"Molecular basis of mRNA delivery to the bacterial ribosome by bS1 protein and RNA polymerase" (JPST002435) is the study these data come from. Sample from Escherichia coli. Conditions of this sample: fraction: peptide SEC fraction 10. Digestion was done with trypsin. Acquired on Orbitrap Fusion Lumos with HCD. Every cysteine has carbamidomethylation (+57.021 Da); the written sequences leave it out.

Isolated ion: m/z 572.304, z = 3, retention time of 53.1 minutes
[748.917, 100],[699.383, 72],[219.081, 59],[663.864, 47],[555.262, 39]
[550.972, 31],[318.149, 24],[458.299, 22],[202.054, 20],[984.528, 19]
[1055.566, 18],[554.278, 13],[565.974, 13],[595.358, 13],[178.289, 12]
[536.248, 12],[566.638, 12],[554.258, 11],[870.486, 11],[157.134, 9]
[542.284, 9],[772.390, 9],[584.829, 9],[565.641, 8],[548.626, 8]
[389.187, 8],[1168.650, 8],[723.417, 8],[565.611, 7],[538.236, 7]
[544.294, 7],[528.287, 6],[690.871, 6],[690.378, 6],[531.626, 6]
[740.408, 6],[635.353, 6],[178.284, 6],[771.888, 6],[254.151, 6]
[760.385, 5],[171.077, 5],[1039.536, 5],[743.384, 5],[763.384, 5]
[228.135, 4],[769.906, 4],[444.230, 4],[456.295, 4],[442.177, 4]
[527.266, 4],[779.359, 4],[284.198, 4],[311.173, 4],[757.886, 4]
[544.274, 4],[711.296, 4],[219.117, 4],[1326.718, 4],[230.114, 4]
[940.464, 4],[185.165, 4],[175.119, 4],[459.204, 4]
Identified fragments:
- y4, 458.299
- y5 +H, 595.358
- y6 +Q, 723.417
- y7 +F, 870.486
- y8 +N, 984.528
- y9 +A, 1055.566
- y9++, 528.287
- y10 +L, 1168.650
- y10++, 584.829
- y11++ +T, 635.353
- y12 +G, 1326.718
- y12++, 663.864
- y13++ +A, 699.383
- y14++ +V, 748.917
- y15+++ +M(ox), 548.626
- b2 +AM(ox), 219.081
- b3 +V, 318.149
- b4 +A, 389.187
- y13-H2O++, 690.378
- y13-NH3++, 690.871
- y14-NH3++, 740.408
- b3-CH4SO, 254.151
- precursor-CH4SO+++, 550.972
- internal-VAG, 228.135
- internal-AGT, 230.114
Rank 1: AM(ox)VAGTLANFQHPTLK (99%)
Modified residues: oxidation on M2
Monoisotopic mass: 1713.8872 Da
Backbone bonds with an ion: 12 of 15
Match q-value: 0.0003
Species: Escherichia coli
Precursor neutral mass: 1713.890 Da
Order not fixed by the main ion series: P13-K16